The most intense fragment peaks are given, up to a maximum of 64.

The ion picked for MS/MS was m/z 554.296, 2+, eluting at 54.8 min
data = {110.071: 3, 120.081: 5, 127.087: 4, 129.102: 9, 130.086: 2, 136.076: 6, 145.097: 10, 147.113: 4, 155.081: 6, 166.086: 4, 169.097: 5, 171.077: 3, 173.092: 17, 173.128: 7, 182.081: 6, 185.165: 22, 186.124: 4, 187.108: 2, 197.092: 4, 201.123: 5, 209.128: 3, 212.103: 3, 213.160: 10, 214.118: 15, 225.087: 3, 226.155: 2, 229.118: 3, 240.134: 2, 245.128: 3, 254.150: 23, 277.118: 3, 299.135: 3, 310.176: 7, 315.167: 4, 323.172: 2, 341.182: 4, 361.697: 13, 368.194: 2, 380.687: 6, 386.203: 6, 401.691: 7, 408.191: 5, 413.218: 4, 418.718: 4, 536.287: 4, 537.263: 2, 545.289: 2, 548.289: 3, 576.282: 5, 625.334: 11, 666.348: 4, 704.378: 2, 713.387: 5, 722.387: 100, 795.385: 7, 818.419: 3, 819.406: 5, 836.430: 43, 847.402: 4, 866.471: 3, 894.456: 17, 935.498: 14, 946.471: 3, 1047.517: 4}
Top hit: ATVNPAPFYK
Assignment confidence: confident
Competing matches: nothing close
PTMs: none
Molecular formula: C53H78N12O14
Calculated monoisotopic mass: 1106.5760 Da
Intensity explained: 70%
Bond coverage: 6 of 9
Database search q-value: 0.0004
Species: Homo sapiens
Neutral mass: 1106.577 Da
Interpreted peaks: y6 722.39, y7 836.43, b3-H2O 254.15, b2 173.09, internal VN 214.12, y8 935.50, y6(2+) 361.70, y5 625.33, a2 145.10, y1-H2O 129.10, y2 310.18, internal TV-CO 173.13, immonium Y 136.08, b4 386.20, b2-H2O 155.08, y7-NH3 819.41, internal PAPFY 576.28, internal PFY 408.19, internal PA 169.10, internal TV 201.12, immonium F 120.08, b6-H2O 536.29, internal VN-CO 186.12, internal TVN 315.17, internal PAPF 413.22, y1 147.11, y7(2+) 418.72, internal PF 245.13, internal NP 212.10, b6-NH3 537.26, precursor-H2O(2+) 545.29, y1-NH3 130.09, b4-H2O 368.19

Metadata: Sample: Homo sapiens. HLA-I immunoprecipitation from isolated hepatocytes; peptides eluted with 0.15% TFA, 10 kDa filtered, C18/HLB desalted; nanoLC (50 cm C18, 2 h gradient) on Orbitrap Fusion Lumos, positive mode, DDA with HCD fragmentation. The sample: extract: HLA-I bound peptides (immunoprecipitation). No protease step here; the peptides were measured undigested. Fragmentation was carried out by HCD, with Orbitrap Fusion Lumos as the instrument.